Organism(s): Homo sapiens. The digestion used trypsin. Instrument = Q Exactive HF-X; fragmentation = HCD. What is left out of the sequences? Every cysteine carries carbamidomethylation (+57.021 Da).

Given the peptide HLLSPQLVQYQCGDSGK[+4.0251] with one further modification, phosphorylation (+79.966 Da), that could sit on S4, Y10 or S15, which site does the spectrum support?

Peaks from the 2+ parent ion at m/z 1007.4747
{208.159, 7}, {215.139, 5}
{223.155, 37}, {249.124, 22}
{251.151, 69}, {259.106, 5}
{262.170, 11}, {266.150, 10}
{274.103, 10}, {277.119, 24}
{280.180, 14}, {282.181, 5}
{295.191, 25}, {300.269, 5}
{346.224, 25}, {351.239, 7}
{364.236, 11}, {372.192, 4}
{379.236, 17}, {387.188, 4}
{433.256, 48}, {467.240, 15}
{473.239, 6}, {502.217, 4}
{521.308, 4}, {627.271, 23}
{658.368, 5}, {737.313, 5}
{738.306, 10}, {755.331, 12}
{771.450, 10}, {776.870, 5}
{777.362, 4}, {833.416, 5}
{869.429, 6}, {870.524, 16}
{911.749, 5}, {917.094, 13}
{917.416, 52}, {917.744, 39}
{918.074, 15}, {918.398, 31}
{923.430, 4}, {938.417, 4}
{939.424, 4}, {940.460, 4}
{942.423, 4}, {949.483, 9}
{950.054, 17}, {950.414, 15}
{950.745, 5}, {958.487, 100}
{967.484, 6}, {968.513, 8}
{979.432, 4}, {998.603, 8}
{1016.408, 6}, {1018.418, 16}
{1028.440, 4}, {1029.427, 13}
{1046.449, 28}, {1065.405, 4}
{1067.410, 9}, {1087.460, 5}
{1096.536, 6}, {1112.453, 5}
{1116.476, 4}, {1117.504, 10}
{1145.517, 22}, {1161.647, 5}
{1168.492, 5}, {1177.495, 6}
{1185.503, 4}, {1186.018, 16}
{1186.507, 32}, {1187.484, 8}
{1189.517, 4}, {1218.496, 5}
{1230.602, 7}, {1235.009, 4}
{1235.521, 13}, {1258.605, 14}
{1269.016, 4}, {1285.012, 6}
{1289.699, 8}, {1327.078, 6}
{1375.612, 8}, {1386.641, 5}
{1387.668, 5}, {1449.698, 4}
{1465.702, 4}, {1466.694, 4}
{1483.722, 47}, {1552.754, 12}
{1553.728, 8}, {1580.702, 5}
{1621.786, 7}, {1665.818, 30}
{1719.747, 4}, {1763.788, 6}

The peptide is HLLS[+79.9663]PQLVQYQCGDSGK[+4.0251]; the site is S4. Putting the modification on S4 matches y8 at 918.398, y9 at 1046.449 and y13 at 1483.722; putting it on Y10 does not. When tested against y8 at 918.398, y9 at 1046.449 and y13 at 1483.722, the placement at S4 holds and the placement at S15 does not.

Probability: 0.99
Annotation: 208.16 (y2), 223.16 (a2), 251.15 (b2), 295.19 (y3), 346.22 (b3-18), 364.24 (b3), 433.26 (b4-98), 467.24 (y5), 627.27 (y6), 658.37 (b6-98), 737.31 (y7-18), 738.31 (y7-17), 755.33 (y7), 771.45 (b7-98), 776.87 (y14-98^2), 833.42 (y15-98^2), 869.43 (b7), 870.52 (b8-98), 918.40 (y8), 958.49 (parent-98^2), 968.51 (b8), 1028.44 (y9-18), 1029.43 (y9-17), 1046.45 (y9), 1096.54 (b9), 1145.52 (y10), 1161.65 (b10-98), 1258.61 (y11), 1289.70 (b11-98), 1386.64 (y12), 1387.67 (b11), 1465.70 (y13-18), 1466.69 (y13-17), 1483.72 (y13), 1552.75 (y14-98), 1621.79 (b14-98), 1665.82 (y15-98), 1719.75 (b14), 1763.79 (y15)